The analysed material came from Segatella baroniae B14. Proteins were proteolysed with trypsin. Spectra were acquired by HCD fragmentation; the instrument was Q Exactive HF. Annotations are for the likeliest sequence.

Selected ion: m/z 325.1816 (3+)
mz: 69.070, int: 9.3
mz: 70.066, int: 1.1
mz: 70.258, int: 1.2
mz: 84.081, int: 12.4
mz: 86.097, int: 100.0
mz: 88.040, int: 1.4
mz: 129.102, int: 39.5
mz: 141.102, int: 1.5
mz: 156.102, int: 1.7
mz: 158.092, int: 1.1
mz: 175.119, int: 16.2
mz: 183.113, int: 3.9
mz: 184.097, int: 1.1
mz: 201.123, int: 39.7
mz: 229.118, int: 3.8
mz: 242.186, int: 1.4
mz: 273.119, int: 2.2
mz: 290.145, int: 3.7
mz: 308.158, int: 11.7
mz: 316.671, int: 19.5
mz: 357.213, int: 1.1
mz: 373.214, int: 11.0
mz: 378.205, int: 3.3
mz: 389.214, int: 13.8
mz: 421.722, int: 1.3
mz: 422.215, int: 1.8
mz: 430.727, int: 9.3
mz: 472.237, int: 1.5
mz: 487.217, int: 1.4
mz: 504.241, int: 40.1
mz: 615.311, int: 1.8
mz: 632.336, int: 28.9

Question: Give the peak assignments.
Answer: y1+ = 175.119 | y2+ = 290.145 | y3+ = 389.214 | y4+ = 504.241 | y5+ = 632.336 | y5++ = 316.671 | y6++ = 373.214 | y7++ = 430.727 | b2+ = 229.118 | y1-NH3+ = 158.092 | y2-NH3+ = 273.119 | y4-NH3+ = 487.217 | y5-NH3+ = 615.311 | y5-NH3++ = 308.158 | y7-H2O++ = 421.722 | y7-NH3++ = 422.215 | a2+ = 201.123 | internal IK = 242.186 | internal DIK = 357.213 | internal DIKD = 472.237 | Imm-K-NH3 = 84.081 | Imm-L/I = 86.097 | Imm-D = 88.040

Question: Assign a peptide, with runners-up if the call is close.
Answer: IDIKDVDR
Match confidence: 0.99

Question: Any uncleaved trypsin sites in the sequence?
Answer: 1, C-terminal to K4.

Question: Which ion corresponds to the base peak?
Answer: The peak at m/z 86.097 is the ion Imm-L/I, which here means the immonium ion of leucine or isoleucine.

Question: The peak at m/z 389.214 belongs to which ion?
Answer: The peak at m/z 389.214 comes from y3+, that is, the last 3 residues (VDR), charge 1+.

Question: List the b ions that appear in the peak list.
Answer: b2.